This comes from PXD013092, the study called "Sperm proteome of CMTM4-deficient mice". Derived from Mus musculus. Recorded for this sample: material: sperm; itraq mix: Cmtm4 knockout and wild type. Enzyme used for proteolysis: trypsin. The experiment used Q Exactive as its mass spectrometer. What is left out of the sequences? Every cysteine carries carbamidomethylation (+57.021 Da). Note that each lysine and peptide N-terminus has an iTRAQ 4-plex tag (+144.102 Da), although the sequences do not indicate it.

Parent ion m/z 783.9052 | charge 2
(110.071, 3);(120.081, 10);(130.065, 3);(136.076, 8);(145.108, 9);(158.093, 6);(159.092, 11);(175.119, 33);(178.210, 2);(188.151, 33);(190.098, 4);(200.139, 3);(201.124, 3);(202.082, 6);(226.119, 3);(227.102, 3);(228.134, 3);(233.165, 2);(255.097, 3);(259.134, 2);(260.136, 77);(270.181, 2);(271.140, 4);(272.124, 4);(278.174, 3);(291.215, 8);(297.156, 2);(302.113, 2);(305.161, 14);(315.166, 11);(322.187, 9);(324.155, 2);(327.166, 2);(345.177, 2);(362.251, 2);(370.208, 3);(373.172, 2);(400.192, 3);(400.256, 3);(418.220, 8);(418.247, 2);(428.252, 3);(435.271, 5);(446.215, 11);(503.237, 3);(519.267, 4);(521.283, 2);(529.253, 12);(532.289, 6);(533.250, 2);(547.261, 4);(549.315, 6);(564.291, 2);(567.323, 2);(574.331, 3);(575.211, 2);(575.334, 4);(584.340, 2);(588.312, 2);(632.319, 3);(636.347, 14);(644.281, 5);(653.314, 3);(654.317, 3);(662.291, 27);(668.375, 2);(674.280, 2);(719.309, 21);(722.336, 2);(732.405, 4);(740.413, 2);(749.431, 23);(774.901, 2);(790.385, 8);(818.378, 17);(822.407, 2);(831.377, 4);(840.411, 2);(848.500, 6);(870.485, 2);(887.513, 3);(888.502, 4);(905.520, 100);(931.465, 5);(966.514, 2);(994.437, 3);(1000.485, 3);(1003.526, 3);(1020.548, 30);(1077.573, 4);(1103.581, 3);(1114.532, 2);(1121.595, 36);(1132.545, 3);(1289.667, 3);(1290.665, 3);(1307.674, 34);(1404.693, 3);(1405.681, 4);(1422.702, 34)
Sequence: DWTDGVLSNIFR (confident)
Mods: only the fixed ones; Error: -0.1 ppm; Intensity explained: 75%; Bond coverage: 11 of 11; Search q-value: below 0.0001; Protein: Dynein, axonemal, heavy chain 10 (Dnah10, D3YYQ8); Residues: 2282-2293; Species: Mus musculus; Order not fixed by the main ion series: none
Assignments: y1 +R at 175.119; y2 +F at 322.187; y3 +I at 435.271; y4 +N at 549.315; y5 +S at 636.347; y6 +L at 749.431; y7 +V at 848.500; y8 +G at 905.520; y9 +D at 1020.548; y10 +T at 1121.595; y11 +W at 1307.674; b1 +D at 260.136; b2 +W at 446.215; b3 +T at 547.261; b4 +D at 662.291; b5 +G at 719.309; b6 +V at 818.378; b7 +L at 931.465; b9 +SN at 1132.545; y1-NH3 at 158.093; y2-NH3 at 305.161; y3-NH3 at 418.247; y4-NH3 at 532.289; y6-NH3 at 732.405; y8-H2O at 887.513; y8-NH3 at 888.502; y9-NH3 at 1003.526; y10-H2O at 1103.581; y11-H2O at 1289.667; b3-H2O at 529.253; b4-H2O at 644.281; b8-H2O at 1000.485; b9-H2O at 1114.532; a2 at 418.220; a3 at 519.267; a6 at 790.385; p-H2O^2 at 774.901; int NI-CO at 200.139; int LS at 201.124; int SN at 202.082; int NI at 228.134; int GVL at 270.181; int DGV at 272.124; int LSN-H2O at 297.156; int LSN at 315.166; int TDGV at 373.172; int LSNI at 428.252; immonium F at 120.081; immonium W at 159.092; whole tag at 145.108; y11-H2O+i at 1290.665